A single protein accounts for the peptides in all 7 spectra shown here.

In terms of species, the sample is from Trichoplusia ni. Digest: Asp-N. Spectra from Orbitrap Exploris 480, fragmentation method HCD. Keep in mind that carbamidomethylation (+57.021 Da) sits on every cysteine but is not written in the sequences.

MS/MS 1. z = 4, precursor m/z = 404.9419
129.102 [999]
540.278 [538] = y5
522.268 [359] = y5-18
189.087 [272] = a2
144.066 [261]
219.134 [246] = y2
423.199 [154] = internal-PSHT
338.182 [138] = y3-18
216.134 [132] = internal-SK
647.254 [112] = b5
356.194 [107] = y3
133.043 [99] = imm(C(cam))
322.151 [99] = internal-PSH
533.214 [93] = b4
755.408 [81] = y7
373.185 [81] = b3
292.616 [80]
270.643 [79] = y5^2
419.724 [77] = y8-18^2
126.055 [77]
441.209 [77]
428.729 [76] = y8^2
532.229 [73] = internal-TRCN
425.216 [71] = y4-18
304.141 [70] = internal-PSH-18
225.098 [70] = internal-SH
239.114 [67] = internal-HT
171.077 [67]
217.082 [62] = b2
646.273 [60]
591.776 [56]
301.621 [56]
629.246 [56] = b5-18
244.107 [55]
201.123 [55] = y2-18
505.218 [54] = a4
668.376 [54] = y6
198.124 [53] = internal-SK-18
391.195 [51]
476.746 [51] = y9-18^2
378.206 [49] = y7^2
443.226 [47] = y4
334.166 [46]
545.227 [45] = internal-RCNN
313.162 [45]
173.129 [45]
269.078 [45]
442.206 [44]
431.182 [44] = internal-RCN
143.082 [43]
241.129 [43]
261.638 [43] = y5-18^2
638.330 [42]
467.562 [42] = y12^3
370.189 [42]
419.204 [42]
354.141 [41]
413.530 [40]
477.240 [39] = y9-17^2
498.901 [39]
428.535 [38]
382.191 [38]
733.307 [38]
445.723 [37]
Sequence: DTRCNNTSKPSHTV
Estimated confidence: secure, 99%

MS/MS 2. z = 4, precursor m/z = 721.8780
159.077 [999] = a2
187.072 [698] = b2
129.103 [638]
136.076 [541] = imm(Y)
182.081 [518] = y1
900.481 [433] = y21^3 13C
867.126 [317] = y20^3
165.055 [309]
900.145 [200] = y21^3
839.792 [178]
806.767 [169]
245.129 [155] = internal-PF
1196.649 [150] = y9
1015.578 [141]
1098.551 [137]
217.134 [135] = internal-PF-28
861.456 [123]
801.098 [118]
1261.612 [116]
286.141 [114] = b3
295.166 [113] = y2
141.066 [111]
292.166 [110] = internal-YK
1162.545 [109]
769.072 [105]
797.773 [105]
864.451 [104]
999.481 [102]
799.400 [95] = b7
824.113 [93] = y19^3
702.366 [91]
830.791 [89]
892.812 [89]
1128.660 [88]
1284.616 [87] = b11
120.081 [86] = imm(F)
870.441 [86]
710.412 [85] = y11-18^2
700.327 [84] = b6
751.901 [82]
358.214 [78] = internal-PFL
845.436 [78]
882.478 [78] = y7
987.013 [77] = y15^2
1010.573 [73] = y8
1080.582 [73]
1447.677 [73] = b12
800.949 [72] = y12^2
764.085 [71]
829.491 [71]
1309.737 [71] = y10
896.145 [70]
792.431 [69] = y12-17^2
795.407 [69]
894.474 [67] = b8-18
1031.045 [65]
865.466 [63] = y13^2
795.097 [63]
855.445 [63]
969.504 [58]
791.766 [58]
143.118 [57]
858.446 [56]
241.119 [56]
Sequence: DAVEERVINEEYKIWKKNTPFLY
Estimated confidence: secure, 99%

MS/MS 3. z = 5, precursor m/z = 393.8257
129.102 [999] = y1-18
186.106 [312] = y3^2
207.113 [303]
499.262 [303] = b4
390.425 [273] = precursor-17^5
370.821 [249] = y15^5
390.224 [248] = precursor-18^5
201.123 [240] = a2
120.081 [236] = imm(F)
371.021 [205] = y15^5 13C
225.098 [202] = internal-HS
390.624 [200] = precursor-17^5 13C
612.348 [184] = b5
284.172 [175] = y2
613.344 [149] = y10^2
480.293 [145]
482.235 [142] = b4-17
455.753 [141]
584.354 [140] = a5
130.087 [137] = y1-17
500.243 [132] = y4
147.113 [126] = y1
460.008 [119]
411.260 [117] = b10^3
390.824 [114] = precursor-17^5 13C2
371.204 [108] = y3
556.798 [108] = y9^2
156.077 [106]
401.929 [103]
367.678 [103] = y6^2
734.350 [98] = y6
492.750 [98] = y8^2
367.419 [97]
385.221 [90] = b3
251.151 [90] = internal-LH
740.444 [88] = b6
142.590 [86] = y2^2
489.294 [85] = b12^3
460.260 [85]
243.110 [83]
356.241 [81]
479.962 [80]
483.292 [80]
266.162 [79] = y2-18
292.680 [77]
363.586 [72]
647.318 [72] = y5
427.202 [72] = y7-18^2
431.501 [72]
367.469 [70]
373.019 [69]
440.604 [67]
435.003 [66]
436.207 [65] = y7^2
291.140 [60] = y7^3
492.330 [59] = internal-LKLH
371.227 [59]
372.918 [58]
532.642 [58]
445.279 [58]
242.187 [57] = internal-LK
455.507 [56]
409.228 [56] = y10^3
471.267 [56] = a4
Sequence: DLRNLKLKLHSFESHK
Estimated confidence: secure, 99%

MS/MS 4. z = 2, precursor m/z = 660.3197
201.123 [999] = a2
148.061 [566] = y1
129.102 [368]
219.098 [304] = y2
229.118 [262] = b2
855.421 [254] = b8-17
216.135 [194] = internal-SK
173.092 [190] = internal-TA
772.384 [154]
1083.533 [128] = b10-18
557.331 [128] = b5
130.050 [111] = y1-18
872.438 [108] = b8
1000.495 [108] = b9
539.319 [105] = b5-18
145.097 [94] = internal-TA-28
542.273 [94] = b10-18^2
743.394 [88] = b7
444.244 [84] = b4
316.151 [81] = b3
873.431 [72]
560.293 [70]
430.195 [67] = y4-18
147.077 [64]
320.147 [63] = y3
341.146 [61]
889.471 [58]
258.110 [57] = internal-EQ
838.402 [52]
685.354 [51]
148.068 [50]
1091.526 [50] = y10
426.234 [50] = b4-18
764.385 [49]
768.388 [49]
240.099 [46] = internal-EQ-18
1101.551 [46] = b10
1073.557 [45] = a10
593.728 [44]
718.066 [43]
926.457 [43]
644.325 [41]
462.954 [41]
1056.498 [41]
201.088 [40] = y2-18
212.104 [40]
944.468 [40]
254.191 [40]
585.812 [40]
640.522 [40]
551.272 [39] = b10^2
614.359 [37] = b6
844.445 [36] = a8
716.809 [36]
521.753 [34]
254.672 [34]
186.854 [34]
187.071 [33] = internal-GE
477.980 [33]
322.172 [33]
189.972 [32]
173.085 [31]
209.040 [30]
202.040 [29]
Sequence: DLSKIGEEQTAE
Estimated confidence: secure, 99%

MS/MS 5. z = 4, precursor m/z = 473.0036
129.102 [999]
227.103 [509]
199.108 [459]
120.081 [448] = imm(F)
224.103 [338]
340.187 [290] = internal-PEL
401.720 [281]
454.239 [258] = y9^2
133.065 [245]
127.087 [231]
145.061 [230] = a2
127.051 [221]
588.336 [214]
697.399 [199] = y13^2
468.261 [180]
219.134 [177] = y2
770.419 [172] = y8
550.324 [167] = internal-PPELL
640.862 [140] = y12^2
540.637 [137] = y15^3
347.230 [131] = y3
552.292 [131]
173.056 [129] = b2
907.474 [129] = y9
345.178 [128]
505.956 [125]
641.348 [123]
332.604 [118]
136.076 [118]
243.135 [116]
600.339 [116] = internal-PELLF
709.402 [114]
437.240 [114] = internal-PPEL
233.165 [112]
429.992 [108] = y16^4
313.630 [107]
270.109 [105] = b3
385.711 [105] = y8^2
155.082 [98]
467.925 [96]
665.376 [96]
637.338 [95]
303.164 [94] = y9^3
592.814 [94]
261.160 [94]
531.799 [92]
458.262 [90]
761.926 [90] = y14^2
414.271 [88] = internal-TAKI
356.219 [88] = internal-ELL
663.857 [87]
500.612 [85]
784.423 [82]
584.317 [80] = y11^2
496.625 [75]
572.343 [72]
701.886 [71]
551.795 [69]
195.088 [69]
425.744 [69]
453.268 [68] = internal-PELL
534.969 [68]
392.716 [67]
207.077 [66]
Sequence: DGPPELLFIHGGHTAKIS
Estimated confidence: secure, 99%

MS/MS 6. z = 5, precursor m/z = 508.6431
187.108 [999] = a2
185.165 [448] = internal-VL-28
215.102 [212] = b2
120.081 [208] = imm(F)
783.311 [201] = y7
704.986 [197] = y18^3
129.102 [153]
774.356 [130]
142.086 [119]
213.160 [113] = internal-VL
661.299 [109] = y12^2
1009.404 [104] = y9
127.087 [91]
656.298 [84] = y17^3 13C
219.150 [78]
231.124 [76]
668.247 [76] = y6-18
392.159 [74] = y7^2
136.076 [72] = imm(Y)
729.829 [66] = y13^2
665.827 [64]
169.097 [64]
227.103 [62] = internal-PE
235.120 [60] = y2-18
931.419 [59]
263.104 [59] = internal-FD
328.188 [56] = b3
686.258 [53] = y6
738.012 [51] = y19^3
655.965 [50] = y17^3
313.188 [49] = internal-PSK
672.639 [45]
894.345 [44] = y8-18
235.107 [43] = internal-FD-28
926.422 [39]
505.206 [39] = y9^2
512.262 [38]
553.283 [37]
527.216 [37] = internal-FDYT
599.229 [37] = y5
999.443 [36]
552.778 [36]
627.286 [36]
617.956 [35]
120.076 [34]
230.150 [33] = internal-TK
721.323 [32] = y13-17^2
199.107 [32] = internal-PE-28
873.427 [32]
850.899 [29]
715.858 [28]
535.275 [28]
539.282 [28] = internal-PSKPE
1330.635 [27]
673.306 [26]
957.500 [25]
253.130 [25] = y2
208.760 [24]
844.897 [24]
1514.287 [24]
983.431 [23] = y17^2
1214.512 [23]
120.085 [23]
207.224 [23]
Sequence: DVLVFDYTKHPSKPEPSGECHP
Estimated confidence: secure, 99%

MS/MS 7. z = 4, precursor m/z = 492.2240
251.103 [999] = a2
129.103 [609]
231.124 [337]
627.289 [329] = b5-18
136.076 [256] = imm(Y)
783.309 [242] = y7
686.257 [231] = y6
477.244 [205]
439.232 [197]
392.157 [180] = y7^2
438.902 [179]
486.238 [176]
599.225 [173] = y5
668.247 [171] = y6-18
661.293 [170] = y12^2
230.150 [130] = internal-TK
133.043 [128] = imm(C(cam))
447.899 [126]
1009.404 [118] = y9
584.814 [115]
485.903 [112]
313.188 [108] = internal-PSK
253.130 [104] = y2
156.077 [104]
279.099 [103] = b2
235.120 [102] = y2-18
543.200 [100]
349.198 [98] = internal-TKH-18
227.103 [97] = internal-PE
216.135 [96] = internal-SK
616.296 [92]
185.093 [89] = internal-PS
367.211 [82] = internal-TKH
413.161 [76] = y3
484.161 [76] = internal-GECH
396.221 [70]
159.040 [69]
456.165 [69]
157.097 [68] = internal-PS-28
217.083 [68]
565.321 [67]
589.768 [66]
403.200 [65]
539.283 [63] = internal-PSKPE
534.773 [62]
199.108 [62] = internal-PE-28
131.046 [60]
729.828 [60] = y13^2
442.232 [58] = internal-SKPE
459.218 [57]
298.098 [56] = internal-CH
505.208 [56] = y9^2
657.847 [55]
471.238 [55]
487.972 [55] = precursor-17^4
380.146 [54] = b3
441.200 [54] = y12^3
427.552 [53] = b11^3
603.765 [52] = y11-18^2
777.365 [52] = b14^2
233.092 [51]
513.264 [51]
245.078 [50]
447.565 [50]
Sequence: DYTKHPSKPEPSGECHP
Estimated confidence: secure, 99%

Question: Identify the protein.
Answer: Probable histone-binding protein Caf1 (LOC113509042, A0A7E5X604).

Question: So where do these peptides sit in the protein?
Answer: DAVEERVINEEYKIWKKNTPFLY (12-34), DVLVFDYTKHPSKPEPSGECHP (150-171), DYTKHPSKPEPSGECHP (155-171), DTRCNNTSKPSHTV (258-271), DLRNLKLKLHSFESHK (304-319), DLSKIGEEQTAE (348-359), DGPPELLFIHGGHTAKIS (363-380).

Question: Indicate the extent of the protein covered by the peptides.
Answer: Of 432 residues, they cover 105 (24%).